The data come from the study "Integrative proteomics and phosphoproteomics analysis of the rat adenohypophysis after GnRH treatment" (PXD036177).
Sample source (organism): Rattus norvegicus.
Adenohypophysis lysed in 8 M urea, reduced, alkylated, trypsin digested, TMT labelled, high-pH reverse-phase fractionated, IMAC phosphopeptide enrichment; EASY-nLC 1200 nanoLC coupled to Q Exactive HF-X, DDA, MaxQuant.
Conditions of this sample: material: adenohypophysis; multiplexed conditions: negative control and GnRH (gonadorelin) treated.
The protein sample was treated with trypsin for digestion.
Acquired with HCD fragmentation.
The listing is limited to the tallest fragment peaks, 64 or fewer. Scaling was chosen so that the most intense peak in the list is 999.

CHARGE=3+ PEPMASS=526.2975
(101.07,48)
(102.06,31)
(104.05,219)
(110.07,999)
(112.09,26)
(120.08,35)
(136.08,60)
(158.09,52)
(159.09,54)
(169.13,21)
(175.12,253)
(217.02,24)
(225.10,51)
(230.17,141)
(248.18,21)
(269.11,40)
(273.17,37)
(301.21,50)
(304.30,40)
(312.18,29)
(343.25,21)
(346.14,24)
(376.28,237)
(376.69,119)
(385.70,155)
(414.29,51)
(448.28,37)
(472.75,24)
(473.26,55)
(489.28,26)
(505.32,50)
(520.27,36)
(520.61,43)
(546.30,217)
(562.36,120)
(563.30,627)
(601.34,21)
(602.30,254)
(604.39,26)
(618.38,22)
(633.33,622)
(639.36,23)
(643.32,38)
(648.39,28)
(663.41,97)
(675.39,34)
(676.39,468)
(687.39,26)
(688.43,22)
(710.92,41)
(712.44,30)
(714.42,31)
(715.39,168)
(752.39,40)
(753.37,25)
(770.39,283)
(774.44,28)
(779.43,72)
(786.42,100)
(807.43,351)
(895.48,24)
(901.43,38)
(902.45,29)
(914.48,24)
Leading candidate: (+229.16)-NEELAQTWK(+229.16)
Match confidence: near certain, 99%
Mass error: +2.8 ppm; Explained intensity: 20%; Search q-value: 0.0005; Taxon: Rattus norvegicus; Order not fixed by the main ion series: N1-E2
Labelled peaks:
| m/z | ion |
|---|---|
| 376.28 | y1 |
| 562.36 | y2 |
| 663.41 | y3 |
| 473.26 | b2 |
| 602.30 | b3 |
| 715.39 | b4 |
| 786.42 | b5 |
| 914.48 | b6 |
| 273.17 | y2-NH3^2+ |
| 774.44 | y4-NH3 |
| 687.39 | a4 |
| 101.07 | imm Q |
| 102.06 | imm E |
| 159.09 | imm W |
| 230.17 | intact tag |
Likely interfering peptide: (+229.16)-AFDLMHSGNSIR/3 at m/z 526.28, with y1 175.12, b2 448.28, y4 489.28, y5 546.30, b3 563.30, y6 633.33, b4 676.39, y7 770.39, b5 807.43, y8 901.43